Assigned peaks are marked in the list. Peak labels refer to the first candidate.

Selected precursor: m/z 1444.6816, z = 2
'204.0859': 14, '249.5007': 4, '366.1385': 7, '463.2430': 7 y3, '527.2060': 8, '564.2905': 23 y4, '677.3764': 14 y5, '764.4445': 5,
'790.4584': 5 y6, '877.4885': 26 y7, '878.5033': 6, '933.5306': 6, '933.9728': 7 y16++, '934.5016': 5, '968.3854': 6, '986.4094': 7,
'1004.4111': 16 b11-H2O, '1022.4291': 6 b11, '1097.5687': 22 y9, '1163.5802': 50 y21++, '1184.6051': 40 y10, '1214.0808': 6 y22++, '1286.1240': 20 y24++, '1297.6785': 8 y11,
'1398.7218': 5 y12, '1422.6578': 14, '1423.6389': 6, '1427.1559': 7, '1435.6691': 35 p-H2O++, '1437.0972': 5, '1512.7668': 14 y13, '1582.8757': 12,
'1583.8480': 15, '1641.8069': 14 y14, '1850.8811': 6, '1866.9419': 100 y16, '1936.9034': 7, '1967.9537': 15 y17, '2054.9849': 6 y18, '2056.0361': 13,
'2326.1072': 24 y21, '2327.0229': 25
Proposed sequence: TSESGTPSSSTPQENTISGYSLLTC[Carbamidomethyl]KR - near certain
Modifications: carbamidomethylation on C25 | Monoisotopic mass: 2887.3505 Da | Bonds covered: 17 of 26 | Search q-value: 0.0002 | Neutral mass: 2887.349 Da

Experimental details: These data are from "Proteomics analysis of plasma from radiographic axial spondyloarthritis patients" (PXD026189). The origin of the sample is Homo sapiens. Sample details: material: depleted plasma; treatment: adalimumab; clinical group: axial spondyloarthritis, responder. Digestion enzyme: trypsin. The mass spectrometer used for acquisition was Q Exactive HF.